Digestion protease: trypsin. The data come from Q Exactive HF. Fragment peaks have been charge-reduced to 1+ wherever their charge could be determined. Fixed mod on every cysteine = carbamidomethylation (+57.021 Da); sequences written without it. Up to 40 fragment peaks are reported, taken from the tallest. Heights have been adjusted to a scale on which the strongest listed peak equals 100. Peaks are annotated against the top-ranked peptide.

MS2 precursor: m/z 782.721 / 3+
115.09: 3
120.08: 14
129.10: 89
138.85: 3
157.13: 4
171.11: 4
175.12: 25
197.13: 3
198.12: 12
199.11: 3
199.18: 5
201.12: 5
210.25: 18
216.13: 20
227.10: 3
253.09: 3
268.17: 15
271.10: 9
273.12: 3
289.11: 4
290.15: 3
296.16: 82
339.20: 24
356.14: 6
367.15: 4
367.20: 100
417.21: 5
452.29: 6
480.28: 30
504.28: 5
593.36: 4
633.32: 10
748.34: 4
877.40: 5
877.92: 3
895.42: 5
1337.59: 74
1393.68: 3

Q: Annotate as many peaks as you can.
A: 175.12 y1 +R | 290.15 y2 +D | 504.28 y4 +TL | 633.32 y5 +E | 748.34 y6 +D | 895.42 y7 +F | 1337.59 y11 | 877.40 y16++ | 296.16 b3 +(-17.03)-QLA | 367.20 b4 +A | 480.28 b5 +L | 593.36 b6 +L | 273.12 y2-NH3 | 197.13 a2 | 268.17 a3 | 339.20 a4 | 452.29 a5 | 171.11 int(LG) | 198.12 int(SK-H2O) | 199.11 int(PE-CO) | 216.13 int(SK) | 227.10 int(PE) | 289.11 int(GGSS) | 356.14 int(PEE) | 120.08 Imm-F

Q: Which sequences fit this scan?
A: (-17.03)-QLAALLGGSSKPEESFDETLDR - very high

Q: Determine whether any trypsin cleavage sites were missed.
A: No missed cleavages.

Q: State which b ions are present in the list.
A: b3, b4, b5 and b6.